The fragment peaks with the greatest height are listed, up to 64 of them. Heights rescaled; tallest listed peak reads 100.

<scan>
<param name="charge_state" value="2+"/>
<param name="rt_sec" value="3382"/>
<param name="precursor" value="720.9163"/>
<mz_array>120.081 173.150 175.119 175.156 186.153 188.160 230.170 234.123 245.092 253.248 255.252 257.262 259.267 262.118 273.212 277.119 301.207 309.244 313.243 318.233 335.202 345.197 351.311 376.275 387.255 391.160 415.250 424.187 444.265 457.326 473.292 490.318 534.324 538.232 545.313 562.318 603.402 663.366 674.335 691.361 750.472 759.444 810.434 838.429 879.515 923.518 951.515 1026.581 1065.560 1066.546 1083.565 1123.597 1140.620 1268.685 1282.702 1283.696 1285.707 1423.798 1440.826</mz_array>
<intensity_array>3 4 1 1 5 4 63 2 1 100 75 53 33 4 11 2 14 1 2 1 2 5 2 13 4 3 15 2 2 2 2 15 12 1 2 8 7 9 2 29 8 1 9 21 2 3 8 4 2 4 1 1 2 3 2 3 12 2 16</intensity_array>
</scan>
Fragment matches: 376.275 -> y1 +K(tmt) | 490.318 -> y2 +N | 603.402 -> y3 +I | 750.472 -> y4 +F | 879.515 -> y5 +E | 1026.581 -> y6 +F | 1140.620 -> y7 +N | 301.207 -> b1 +(tmt)-A | 415.250 -> b2 +N | 562.318 -> b3 +F | 691.361 -> b4 +E | 838.429 -> b5 +F | 951.515 -> b6 +I | 1065.560 -> b7 +N | 473.292 -> y2-NH3 | 1123.597 -> y7-NH3 | 674.335 -> b4-NH3 | 273.212 -> a1 | 387.255 -> a2 | 534.324 -> a3 | 663.366 -> a4 | 810.434 -> a5 | 923.518 -> a6 | 1440.826 -> precursor | 391.160 -> int NFE | 424.187 -> int FEF | 538.232 -> int NFEF | 120.081 -> F immonium | 230.170 -> whole tag
Candidate sequences: {"(tmt)-ANFEFINK(tmt)": "99%"}
Elemental formula: C62[13C]8H107N13[15N]2O17
Calculated monoisotopic mass: 1439.8178 Da
Error: +0.1 ppm
Share of listed intensity explained: 47%
Bond coverage: 7 of 7
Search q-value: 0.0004
Species: Pisum sativum
Order taken from the database: none

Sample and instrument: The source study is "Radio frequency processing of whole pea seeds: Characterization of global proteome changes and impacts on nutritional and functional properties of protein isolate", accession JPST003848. The sample analysed here came from Lathyrus oleraceus subsp. oleraceus. Recorded for this sample: material: seed protein isolate. The sample was digested using trypsin. Measurements were performed with Q Exactive as the instrument.